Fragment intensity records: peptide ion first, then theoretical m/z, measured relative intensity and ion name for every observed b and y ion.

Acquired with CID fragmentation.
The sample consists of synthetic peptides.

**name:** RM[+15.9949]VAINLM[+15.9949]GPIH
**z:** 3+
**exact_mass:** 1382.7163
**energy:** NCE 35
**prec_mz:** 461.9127
m/e	Relative	ion
156.077	3.0	y(1)
212.121	3.0	y(4)^2
237.628	7.0	b(4)^2
285.639	13.0	y(5)^2
294.170	10.0	b(5)^2
342.181	44.0	y(6)^2
351.192	22.0	b(6)^2
366.214	7.0	y(3)
399.202	34.0	y(7)^2
403.212	9.0	b(3)
407.734	53.0	b(7)^2
423.235	77.0	y(4)
455.744	1.0	y(8)^2
474.249	22.0	b(4)
481.252	66.0	b(8)^2
491.263	4.0	y(9)^2
509.762	12.0	b(9)^2
558.289	1.0	b(10)^2
570.270	100.0	y(5)
587.333	21.0	b(5)
614.831	8.0	b(11)^2
683.354	18.0	y(6)
701.376	40.0	b(6)
797.397	9.0	y(7)
814.460	7.0	b(7)

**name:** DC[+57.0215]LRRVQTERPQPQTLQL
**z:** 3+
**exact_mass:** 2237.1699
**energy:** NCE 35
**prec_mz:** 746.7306
m/e	Relative	ion
579.788	40.0	b(9)^2
655.857	20.0	y(11)^2
657.838	30.0	b(10)^2
699.404	20.0	y(6)
770.394	20.0	b(12)^2
847.471	10.0	y(14)^2
924.515	40.0	y(8)
925.521	90.0	y(15)^2
933.474	10.0	b(15)^2
982.063	100.0	y(16)^2
990.016	50.0	b(16)^2
1054.045	10.0	b(17)^2
1080.616	20.0	y(9)

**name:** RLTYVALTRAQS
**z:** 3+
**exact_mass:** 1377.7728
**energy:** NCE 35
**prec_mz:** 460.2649
m/e	Relative	ion
135.600	3.6	b(2)^2
186.124	1.8	b(3)^2
234.108	3.6	y(2)
270.192	5.5	b(2)
281.651	3.6	y(5)^2
305.146	9.1	y(3)
317.190	9.1	b(5)^2
338.193	21.8	y(6)^2
352.708	40.0	b(6)^2
371.240	1.8	b(3)
373.711	16.4	y(7)^2
409.250	47.3	b(7)^2
423.246	7.3	y(8)^2
534.303	21.8	b(4)
537.825	56.3	b(9)^2
562.294	47.3	y(5)
573.343	40.0	b(10)^2
611.843	14.6	y(11)^2
633.372	32.7	b(5)
637.372	100.0	b(11)^2
675.378	16.4	y(6)
704.409	40.0	b(6)
746.416	7.3	y(7)
817.493	3.6	b(7)